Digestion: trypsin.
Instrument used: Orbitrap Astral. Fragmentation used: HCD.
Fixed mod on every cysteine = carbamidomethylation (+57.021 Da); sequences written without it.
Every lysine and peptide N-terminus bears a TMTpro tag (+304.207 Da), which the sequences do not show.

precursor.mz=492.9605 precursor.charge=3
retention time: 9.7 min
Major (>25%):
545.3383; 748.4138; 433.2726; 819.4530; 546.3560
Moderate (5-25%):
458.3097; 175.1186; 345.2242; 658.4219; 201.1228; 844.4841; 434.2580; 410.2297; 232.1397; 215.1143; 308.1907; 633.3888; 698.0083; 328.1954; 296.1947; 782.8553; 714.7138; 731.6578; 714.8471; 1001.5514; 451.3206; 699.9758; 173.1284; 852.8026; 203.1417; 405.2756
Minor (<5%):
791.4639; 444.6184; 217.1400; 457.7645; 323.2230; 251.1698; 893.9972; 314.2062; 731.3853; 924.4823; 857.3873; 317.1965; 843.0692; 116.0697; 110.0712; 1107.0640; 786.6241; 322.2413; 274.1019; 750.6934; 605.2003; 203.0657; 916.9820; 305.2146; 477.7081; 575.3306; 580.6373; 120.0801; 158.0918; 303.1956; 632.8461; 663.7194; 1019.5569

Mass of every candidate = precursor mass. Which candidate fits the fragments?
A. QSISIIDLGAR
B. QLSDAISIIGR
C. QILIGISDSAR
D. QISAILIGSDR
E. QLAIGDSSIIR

B - QLSDAISIIGR.

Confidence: firm, 99%
Fragment annotation:
545.3383 y5
748.4138 b4
433.2726 b1
819.4530 b5
546.3560 b2
458.3097 y4
175.1186 y1
345.2242 y3
658.4219 y6
201.1228 int. LS
844.4841 y8
232.1397 y2
215.1143 y2-NH3
633.3888 b3
328.1954 y3-NH3
296.1947 int. ISI-H2O
1001.5514 b7-H2O
173.1284 int. LS-CO
405.2756 a1
314.2062 int. ISI
731.3853 b4-NH3
274.1019 int. SDA
203.0657 int. SD
305.2146 tag ion
158.0918 y1-NH3
1019.5569 b7